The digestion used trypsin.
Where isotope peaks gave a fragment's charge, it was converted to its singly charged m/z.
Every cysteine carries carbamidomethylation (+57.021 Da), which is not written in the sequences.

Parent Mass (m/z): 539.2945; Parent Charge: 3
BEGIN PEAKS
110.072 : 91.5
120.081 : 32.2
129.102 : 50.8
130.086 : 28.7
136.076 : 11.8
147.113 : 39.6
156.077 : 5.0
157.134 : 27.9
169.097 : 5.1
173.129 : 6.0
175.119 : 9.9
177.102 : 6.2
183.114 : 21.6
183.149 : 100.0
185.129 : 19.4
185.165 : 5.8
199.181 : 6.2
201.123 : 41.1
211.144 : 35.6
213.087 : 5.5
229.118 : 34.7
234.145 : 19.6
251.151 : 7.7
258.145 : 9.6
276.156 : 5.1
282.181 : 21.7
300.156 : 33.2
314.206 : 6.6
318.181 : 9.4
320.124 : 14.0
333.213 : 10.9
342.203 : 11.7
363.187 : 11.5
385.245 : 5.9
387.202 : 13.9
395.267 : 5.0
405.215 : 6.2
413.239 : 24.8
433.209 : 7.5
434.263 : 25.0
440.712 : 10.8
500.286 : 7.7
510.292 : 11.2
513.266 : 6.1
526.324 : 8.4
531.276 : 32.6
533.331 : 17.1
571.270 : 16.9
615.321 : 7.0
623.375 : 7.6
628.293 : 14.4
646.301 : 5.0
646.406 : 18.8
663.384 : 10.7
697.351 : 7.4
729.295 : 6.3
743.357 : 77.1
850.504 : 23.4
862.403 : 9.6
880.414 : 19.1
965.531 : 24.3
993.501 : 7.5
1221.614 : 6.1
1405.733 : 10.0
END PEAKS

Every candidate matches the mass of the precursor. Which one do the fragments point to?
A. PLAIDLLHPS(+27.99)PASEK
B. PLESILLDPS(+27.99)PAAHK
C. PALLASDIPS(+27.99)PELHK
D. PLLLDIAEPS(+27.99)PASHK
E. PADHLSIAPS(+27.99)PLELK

(A)

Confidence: very likely, 90%
Interpreted peaks: 147.113 = y1; 276.156 = y2; 363.187 = y3; 531.276 = y5; 646.301 = y6; 743.357 = y7; 880.414 = y8; 440.712 = y8++; 993.501 = y9; 1221.614 = y11; 1405.733 = y13; 211.144 = b2; 282.181 = b3; 395.267 = b4; 510.292 = b5; 623.375 = b6; 129.102 = y1-H2O; 130.086 = y1-NH3; 258.145 = y2-H2O; 513.266 = y5-H2O; 628.293 = y6-H2O; 862.403 = y8-H2O; 183.149 = a2; 157.134 = LA-CO internal; 169.097 = PA internal; 185.129 = LA internal; 201.123 = ID-CO internal; 213.087 = PS(+27.99) internal; 229.118 = ID internal; 251.151 = LH internal; 300.156 = AID internal; 342.203 = IDL internal; 413.239 = LAID internal; 110.072 = imm. H